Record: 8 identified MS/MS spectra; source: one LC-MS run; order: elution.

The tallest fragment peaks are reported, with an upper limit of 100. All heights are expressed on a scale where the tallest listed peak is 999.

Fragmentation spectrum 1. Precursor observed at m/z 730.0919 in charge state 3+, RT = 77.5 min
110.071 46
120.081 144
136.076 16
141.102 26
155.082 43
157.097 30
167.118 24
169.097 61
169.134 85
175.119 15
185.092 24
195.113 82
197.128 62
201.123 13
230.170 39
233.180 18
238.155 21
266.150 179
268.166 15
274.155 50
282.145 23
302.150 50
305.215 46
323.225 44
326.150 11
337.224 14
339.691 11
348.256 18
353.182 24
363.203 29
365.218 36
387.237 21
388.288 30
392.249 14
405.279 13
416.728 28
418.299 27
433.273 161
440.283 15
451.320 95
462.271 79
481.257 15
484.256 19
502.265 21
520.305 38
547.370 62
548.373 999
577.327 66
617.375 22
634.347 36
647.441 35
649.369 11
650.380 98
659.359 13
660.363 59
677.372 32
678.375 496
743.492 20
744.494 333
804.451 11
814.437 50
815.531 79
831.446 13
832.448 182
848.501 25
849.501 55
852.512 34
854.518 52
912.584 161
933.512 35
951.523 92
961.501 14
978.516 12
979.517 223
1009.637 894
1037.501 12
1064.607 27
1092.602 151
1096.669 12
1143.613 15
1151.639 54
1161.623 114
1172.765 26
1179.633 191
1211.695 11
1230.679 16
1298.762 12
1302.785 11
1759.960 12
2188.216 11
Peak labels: 451.320 -> y_1; 548.373 -> y_2; 647.441 -> y_3; 744.494 -> y_4; 815.531 -> y_5; 912.584 -> y_6; 1009.637 -> y_7; 1096.669 -> y_8; 433.273 -> b_1; 520.305 -> b_2; 577.327 -> b_3; 678.375 -> b_4; 832.448 -> b_6; 979.517 -> b_7; 1092.602 -> b_8; 1179.633 -> b_9; 660.363 -> b_4-H2O; 814.437 -> b_6-H2O; 961.501 -> b_7-H2O; 1161.623 -> b_9-H2O; 405.279 -> a_1; 650.380 -> a_4; 804.451 -> a_6; 951.523 -> a_7; 1064.607 -> a_8; 1151.639 -> a_9; 141.102 -> int. PA-CO; 155.082 -> int. PG; 157.097 -> int. SP-CO; 167.118 -> int. PP-CO; 169.097 -> int. PA; 169.134 -> int. PV-CO; 185.092 -> int. SP; 195.113 -> int. PP; 197.128 -> int. PV; 201.123 -> int. LS; 266.150 -> int. PPA; 268.166 -> int. APV; 282.145 -> int. SPP; 302.150 -> int. PGF; 353.182 -> int. SPPA; 363.203 -> int. PPAP; 365.218 -> int. PAPV; 462.271 -> int. PPAPV; 502.265 -> int. PGFLS; 120.081 -> immonium F; 305.215 -> whole tag
Proposed peptide: [TMTpro]-QSGTPGFLSPPAPVPK[TMTpro]
Posterior probability: 0.99
Close rivals: -
Theoretical neutral mass: 2187.2549 Da; Observed mass: 2187.254 Da

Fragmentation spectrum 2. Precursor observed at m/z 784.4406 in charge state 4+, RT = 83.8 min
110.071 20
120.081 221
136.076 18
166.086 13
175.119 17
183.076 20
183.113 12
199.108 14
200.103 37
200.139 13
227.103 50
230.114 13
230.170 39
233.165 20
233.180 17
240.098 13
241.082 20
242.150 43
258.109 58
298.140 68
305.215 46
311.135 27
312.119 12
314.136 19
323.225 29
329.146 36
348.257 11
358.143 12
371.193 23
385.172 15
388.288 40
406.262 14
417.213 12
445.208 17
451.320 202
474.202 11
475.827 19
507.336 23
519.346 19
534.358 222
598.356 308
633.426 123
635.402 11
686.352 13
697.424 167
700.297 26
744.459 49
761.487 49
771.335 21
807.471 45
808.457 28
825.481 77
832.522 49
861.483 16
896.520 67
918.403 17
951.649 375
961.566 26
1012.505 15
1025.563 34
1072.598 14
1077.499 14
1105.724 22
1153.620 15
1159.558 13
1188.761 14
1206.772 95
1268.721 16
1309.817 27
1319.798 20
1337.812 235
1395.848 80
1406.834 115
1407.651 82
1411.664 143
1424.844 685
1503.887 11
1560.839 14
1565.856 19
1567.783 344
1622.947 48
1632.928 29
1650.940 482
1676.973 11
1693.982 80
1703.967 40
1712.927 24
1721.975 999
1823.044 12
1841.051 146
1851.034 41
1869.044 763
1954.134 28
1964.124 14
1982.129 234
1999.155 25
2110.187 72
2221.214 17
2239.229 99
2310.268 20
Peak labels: 451.320 -> y_1; 598.356 -> y_2; 697.424 -> y_3; 825.481 -> y_4; 896.520 -> y_5; 1025.563 -> y_6; 1153.620 -> y_7; 406.262 -> b_1; 519.346 -> b_2; 951.649 -> b_3; 1105.724 -> b_5; 1206.772 -> b_6; 1337.812 -> b_7; 1424.844 -> b_8; 1650.940 -> b_10; 1721.975 -> b_11; 1869.044 -> b_12; 1982.129 -> b_13; 2110.187 -> b_14; 2239.229 -> b_15; 2310.268 -> b_16; 534.358 -> y_2-CH4SO; 633.426 -> y_3-CH4SO; 761.487 -> y_4-CH4SO; 807.471 -> y_4-H2O; 808.457 -> y_4-NH3; 832.522 -> y_5-CH4SO; 961.566 -> y_6-CH4SO; 1188.761 -> b_6-H2O; 1319.798 -> b_7-H2O; 1406.834 -> b_8-H2O; 1503.887 -> b_9-H2O; 1632.928 -> b_10-H2O; 1703.967 -> b_11-H2O; 1851.034 -> b_12-H2O; 1964.124 -> b_13-H2O; 2221.214 -> b_15-H2O; 1309.817 -> a_7; 1622.947 -> a_10; 1693.982 -> a_11; 1841.051 -> a_12; 1954.134 -> a_13; 199.108 -> int. PE-CO; 200.103 -> int. AQ; 227.103 -> int. PE; 230.114 -> int. QE-CO; 240.098 -> int. QE-H2O; 242.150 -> int. LQ; 258.109 -> int. QE; 298.140 -> int. PEA; 311.135 -> int. QEA-H2O; 314.136 -> int. SPE; 329.146 -> int. QEA; 371.193 -> int. LQE; 385.172 -> int. SPEA; 445.208 -> int. PEAF; 474.202 -> int. PGTMS; 686.352 -> int. PEAFLQ; 120.081 -> immonium F; 305.215 -> whole tag
Proposed peptide: [TMTpro]-TLK[TMTpro]PGTMSPEAFLQEAQVM[Oxidation]K[TMTpro]
Posterior probability: 0.99
Close rivals: -
Theoretical neutral mass: 3133.7337 Da; Observed mass: 3133.733 Da

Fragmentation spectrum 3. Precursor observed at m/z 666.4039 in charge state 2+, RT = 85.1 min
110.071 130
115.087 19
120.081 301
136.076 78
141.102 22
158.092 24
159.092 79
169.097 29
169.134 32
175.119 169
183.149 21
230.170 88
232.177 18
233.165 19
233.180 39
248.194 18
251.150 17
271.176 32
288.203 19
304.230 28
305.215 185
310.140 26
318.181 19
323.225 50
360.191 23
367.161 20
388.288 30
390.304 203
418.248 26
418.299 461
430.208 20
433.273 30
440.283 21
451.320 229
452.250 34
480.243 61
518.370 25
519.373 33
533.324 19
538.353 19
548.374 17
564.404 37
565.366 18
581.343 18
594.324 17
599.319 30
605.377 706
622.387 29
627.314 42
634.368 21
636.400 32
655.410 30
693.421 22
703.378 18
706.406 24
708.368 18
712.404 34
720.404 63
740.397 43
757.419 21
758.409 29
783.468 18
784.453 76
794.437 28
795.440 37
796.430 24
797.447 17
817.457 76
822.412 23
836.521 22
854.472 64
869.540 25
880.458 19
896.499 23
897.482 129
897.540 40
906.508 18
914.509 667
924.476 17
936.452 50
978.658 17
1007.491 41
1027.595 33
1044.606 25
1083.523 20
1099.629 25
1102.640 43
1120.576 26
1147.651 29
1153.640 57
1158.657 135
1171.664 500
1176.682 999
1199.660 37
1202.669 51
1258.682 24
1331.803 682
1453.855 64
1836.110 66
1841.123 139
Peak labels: 175.119 -> y_1; 288.203 -> y_2; 605.377 -> y_5; 720.404 -> y_6; 817.457 -> y_7; 914.509 -> y_8; 418.299 -> b_1; 784.453 -> b_5; 897.540 -> b_6; 1044.606 -> b_7; 158.092 -> y_1-NH3; 271.176 -> y_2-NH3; 418.248 -> y_3-NH3; 703.378 -> y_6-NH3; 896.499 -> y_8-H2O; 897.482 -> y_8-NH3; 390.304 -> a_1; 869.540 -> a_6; 1331.803 -> p; 310.140 -> int. PPD; 318.181 -> int. GLF; 367.161 -> int. PPDG; 480.243 -> int. PPDGL; 627.314 -> int. PPDGLF; 120.081 -> immonium F; 305.215 -> whole tag
Proposed peptide: [TMTpro]-LPPDGLFLR
Posterior probability: 0.99
Close rivals: -
Theoretical neutral mass: 1330.7934 Da; Observed mass: 1330.793 Da

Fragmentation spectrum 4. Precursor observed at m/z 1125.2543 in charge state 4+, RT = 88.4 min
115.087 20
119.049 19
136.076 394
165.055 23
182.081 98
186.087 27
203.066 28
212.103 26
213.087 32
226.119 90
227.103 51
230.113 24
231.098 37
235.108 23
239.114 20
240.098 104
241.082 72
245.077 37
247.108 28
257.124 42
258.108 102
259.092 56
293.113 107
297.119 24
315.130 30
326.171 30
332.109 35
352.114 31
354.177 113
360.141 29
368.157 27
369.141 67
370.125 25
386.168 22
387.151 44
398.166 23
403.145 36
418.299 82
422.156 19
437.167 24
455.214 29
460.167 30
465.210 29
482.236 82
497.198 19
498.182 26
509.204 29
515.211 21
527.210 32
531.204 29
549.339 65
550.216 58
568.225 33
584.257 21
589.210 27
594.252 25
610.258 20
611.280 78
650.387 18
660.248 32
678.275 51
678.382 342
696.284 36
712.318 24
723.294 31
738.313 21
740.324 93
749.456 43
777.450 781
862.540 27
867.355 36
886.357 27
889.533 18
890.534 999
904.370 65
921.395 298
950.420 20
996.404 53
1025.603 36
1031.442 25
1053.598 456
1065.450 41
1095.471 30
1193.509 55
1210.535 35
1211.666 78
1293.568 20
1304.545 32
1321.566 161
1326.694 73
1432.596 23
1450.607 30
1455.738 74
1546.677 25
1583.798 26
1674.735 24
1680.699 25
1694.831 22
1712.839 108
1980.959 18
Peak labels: 182.081 -> y_1; 568.225 -> y_4; 696.284 -> y_5; 921.395 -> y_7; 418.299 -> b_1; 549.339 -> b_2; 678.382 -> b_3; 777.450 -> b_4; 890.534 -> b_5; 1053.598 -> b_6; 1211.666 -> b_8; 1326.694 -> b_9; 1455.738 -> b_10; 1583.798 -> b_11; 1712.839 -> b_12; 293.113 -> y_2-H2O; 422.156 -> y_3-H2O; 550.216 -> y_4-H2O; 678.275 -> y_5-H2O; 904.370 -> y_7-NH3; 1031.442 -> y_8-H2O; 1694.831 -> b_12-H2O; 1980.959 -> b_15-H2O; 650.387 -> a_3; 749.456 -> a_4; 862.540 -> a_5; 1025.603 -> a_6; 186.087 -> int. GQ; 203.066 -> int. SD; 212.103 -> int. QT-H2O; 213.087 -> int. TE-H2O; 226.119 -> int. QP; 227.103 -> int. EP; 230.113 -> int. QT; 231.098 -> int. TE; 235.108 -> int. YA; 239.114 -> int. TH; 240.098 -> int. EQ-H2O; 241.082 -> int. EE-H2O; 245.077 -> int. DE; 257.124 -> int. QQ; 258.108 -> int. EQ; 259.092 -> int. EE; 297.119 -> int. QEG-H2O; 315.130 -> int. QEG; 326.171 -> int. PEV; 332.109 -> int. SDE; 354.177 -> int. QQP; 360.141 -> int. TEE; 368.157 -> int. QQE-H2O; 369.141 -> int. EQE-H2O; 386.168 -> int. QQE; 387.151 -> int. EQE; 403.145 -> int. ASDE; 437.167 -> int. YASD; 455.214 -> int. EPEV; 460.167 -> int. SDEQ; 482.236 -> int. QQPQ; 515.211 -> int. QQEE; 584.257 -> int. PEVEE; 611.280 -> int. PQQQE; 712.318 -> int. PEVEEQ; 740.324 -> int. PQQQEE; 136.076 -> immonium Y
Proposed peptide: [TMTpro]-LMEVLYASDEQEGQTEEPEVEEQTHDQQPQQQEEY
Posterior probability: 0.90
Close rivals: -
Theoretical neutral mass: 4496.9886 Da; Observed mass: 4496.988 Da

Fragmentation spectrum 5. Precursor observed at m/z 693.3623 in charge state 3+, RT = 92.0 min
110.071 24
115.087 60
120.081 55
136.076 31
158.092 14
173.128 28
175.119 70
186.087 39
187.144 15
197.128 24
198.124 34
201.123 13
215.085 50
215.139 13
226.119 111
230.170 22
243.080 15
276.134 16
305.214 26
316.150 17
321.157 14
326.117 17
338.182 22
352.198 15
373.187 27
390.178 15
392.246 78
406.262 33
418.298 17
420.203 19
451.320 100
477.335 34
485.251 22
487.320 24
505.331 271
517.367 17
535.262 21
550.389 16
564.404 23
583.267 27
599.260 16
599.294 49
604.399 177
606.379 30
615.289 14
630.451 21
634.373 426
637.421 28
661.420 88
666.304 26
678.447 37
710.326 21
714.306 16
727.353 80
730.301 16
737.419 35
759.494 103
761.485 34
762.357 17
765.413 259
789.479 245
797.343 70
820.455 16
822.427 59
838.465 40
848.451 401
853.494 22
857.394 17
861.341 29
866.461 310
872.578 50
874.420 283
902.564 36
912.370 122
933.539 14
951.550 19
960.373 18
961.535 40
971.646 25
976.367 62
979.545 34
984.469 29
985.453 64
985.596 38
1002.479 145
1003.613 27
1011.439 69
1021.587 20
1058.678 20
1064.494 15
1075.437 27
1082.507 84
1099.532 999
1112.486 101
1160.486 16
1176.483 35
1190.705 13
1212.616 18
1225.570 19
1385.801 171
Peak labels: 175.119 -> y_1; 338.182 -> y_2; 485.251 -> y_3; 599.294 -> y_4; 727.353 -> y_5; 874.420 -> y_6; 1002.479 -> y_7; 1099.532 -> y_8; 1212.616 -> y_9; 392.246 -> b_1; 505.331 -> b_2; 634.373 -> b_3; 765.413 -> b_4; 866.461 -> b_5; 979.545 -> b_6; 158.092 -> y_1-NH3; 321.157 -> y_2-NH3; 710.326 -> y_5-NH3; 857.394 -> y_6-NH3; 985.453 -> y_7-NH3; 1082.507 -> y_8-NH3; 487.320 -> b_2-H2O; 848.451 -> b_5-H2O; 961.535 -> b_6-H2O; 477.335 -> a_2; 606.379 -> a_3; 737.419 -> a_4; 838.465 -> a_5; 951.550 -> a_6; 187.144 -> int. TI-CO; 197.128 -> int. TI-H2O; 198.124 -> int. PQ-CO; 215.139 -> int. TI; 226.119 -> int. PQ; 276.134 -> int. QF; 373.187 -> int. PQF; 390.178 -> int. FQN; 615.289 -> int. PQFQN; 762.357 -> int. PQFQNF; 120.081 -> immonium F; 136.076 -> immonium Y; 305.214 -> whole tag
Proposed peptide: [TMTpro]-SIEMTIPQFQNFYR
Posterior probability: 0.99
Close rivals: -
Theoretical neutral mass: 2077.0627 Da; Observed mass: 2077.065 Da

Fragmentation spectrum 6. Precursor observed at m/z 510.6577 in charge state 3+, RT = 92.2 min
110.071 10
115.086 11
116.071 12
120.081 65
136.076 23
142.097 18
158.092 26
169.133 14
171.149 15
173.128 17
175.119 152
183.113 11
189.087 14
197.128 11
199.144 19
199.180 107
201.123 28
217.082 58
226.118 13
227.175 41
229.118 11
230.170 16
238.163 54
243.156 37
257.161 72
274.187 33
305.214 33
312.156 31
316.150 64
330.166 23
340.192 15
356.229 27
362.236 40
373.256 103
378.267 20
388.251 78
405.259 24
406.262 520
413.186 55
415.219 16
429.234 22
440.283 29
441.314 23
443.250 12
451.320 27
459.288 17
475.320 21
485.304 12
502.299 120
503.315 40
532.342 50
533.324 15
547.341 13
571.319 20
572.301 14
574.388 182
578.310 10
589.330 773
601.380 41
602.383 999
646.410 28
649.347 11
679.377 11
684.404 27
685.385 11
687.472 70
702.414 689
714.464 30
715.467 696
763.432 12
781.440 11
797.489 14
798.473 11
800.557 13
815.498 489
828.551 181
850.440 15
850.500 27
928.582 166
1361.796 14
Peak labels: 175.119 -> y_1; 274.187 -> y_2; 373.256 -> y_3; 502.299 -> y_4; 589.330 -> y_5; 702.414 -> y_6; 815.498 -> y_7; 928.582 -> y_8; 406.262 -> b_1; 503.315 -> b_2; 602.383 -> b_3; 715.467 -> b_4; 828.551 -> b_5; 158.092 -> y_1-NH3; 257.161 -> y_2-NH3; 356.229 -> y_3-NH3; 571.319 -> y_5-H2O; 572.301 -> y_5-NH3; 684.404 -> y_6-H2O; 685.385 -> y_6-NH3; 797.489 -> y_7-H2O; 798.473 -> y_7-NH3; 485.304 -> b_2-H2O; 378.267 -> a_1; 475.320 -> a_2; 574.388 -> a_3; 687.472 -> a_4; 800.557 -> a_5; 169.133 -> int. PV-CO; 171.149 -> int. VV-CO; 173.128 -> int. IS-CO; 183.113 -> int. IS-H2O; 189.087 -> int. SE-CO; 197.128 -> int. PV; 199.144 -> int. VV; 199.180 -> int. IL-CO; 201.123 -> int. IS; 217.082 -> int. SE; 227.175 -> int. IL; 229.118 -> int. EV; 312.156 -> int. ISE-H2O; 316.150 -> int. SEV; 330.166 -> int. ISE; 415.219 -> int. SEVV; 429.234 -> int. ISEV; 443.250 -> int. LISE; 305.214 -> whole tag
Proposed peptide: [TMTpro]-TPVILISEVVR
Posterior probability: 0.99
Close rivals: -
Theoretical neutral mass: 1528.9513 Da; Observed mass: 1528.951 Da

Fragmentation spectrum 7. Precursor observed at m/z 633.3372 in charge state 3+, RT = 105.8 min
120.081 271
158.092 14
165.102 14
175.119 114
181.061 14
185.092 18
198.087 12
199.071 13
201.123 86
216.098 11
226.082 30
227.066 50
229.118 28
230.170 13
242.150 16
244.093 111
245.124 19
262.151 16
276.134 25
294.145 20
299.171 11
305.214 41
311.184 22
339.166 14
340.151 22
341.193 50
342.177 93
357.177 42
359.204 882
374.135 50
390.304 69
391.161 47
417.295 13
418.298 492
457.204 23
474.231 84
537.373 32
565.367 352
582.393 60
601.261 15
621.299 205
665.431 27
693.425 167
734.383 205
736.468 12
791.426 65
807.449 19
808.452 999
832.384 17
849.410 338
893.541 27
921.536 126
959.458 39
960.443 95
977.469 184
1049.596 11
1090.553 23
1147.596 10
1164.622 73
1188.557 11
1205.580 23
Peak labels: 175.119 -> y_1; 262.151 -> y_2; 359.204 -> y_3; 474.231 -> y_4; 621.299 -> y_5; 734.383 -> y_6; 849.410 -> y_7; 977.469 -> y_8; 1090.553 -> y_9; 1205.580 -> y_10; 418.298 -> b_1; 565.367 -> b_2; 693.425 -> b_3; 808.452 -> b_4; 921.536 -> b_5; 1049.596 -> b_6; 1164.622 -> b_7; 158.092 -> y_1-NH3; 245.124 -> y_2-NH3; 341.193 -> y_3-H2O; 342.177 -> y_3-NH3; 457.204 -> y_4-NH3; 832.384 -> y_7-NH3; 959.458 -> y_8-H2O; 960.443 -> y_8-NH3; 1188.557 -> y_10-NH3; 791.426 -> b_4-NH3; 1147.596 -> b_7-NH3; 390.304 -> a_1; 537.373 -> a_2; 665.431 -> a_3; 893.541 -> a_5; 185.092 -> int. PS; 201.123 -> int. DL-CO; 216.098 -> int. QD-CO; 229.118 -> int. DL; 242.150 -> int. LQ; 244.093 -> int. QD; 276.134 -> int. FQ; 357.177 -> int. QDL; 391.161 -> int. FQD; 120.081 -> immonium F; 305.214 -> whole tag
Proposed peptide: [TMTpro]-LFQDLQDLFDPSR
Posterior probability: 0.99
Close rivals: -
Theoretical neutral mass: 1896.9906 Da; Observed mass: 1896.990 Da

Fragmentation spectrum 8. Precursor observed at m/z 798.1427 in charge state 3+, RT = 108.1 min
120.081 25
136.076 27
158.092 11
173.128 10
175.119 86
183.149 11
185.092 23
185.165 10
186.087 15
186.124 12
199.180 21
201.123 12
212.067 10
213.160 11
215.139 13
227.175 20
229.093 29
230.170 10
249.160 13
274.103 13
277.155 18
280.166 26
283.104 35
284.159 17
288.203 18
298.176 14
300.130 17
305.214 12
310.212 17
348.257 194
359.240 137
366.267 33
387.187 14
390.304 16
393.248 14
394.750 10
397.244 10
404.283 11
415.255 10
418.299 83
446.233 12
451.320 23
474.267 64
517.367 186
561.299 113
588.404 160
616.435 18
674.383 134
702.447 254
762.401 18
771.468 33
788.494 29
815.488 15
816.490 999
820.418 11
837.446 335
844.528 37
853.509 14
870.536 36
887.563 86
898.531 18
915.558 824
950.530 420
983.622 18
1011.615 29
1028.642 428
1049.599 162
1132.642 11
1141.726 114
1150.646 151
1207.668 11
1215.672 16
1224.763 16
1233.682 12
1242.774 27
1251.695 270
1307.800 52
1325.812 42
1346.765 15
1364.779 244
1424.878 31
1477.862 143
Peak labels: 175.119 -> y_1; 288.203 -> y_2; 359.240 -> y_3; 474.267 -> y_4; 561.299 -> y_5; 674.383 -> y_6; 837.446 -> y_7; 950.530 -> y_8; 1049.599 -> y_9; 1150.646 -> y_10; 1251.695 -> y_11; 1364.779 -> y_12; 1477.862 -> y_13; 418.299 -> b_1; 517.367 -> b_2; 588.404 -> b_3; 702.447 -> b_4; 816.490 -> b_5; 915.558 -> b_6; 1028.642 -> b_7; 1141.726 -> b_8; 1242.774 -> b_9; 158.092 -> y_1-NH3; 820.418 -> y_7-NH3; 1132.642 -> y_10-H2O; 1233.682 -> y_11-H2O; 1346.765 -> y_12-H2O; 898.531 -> b_6-NH3; 1011.615 -> b_7-NH3; 1224.763 -> b_9-H2O; 1325.812 -> b_10-H2O; 1424.878 -> b_11-H2O; 390.304 -> a_1; 788.494 -> a_5; 887.563 -> a_6; 173.128 -> int. TV-CO; 185.165 -> int. VI-CO; 186.087 -> int. AN; 199.180 -> int. II-CO; 201.123 -> int. TV; 213.160 -> int. VI; 215.139 -> int. IT; 227.175 -> int. II; 229.093 -> int. NN; 249.160 -> int. LY-CO; 274.103 -> int. SDA; 277.155 -> int. LY; 300.130 -> int. ANN; 387.187 -> int. LSDA; 415.255 -> int. ITTV; 136.076 -> immonium Y; 305.214 -> whole tag
Proposed peptide: [TMTpro]-LVANNVIITTVLYLSDALR
Posterior probability: 0.99
Close rivals: -
Theoretical neutral mass: 2391.4062 Da; Observed mass: 2391.406 Da

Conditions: The sample material stems from Rattus norvegicus. Digestion protease: trypsin. Acquisition was done on Q Exactive HF.